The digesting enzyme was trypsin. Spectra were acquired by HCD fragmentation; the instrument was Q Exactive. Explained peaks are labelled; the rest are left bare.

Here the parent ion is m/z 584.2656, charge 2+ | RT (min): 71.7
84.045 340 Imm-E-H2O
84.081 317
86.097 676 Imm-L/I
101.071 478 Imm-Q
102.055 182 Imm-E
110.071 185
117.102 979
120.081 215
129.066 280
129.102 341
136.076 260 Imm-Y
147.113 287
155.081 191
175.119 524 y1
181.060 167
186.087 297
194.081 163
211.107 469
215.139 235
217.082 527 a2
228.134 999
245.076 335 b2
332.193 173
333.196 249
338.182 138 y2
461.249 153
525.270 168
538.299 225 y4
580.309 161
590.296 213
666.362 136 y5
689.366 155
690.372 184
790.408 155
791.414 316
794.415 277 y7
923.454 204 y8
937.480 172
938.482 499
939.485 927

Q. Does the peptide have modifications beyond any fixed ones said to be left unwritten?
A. No, none to report.

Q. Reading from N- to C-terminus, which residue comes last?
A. Arginine, R.

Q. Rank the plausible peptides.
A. DEEGAQSLYR
Match probability: 0.99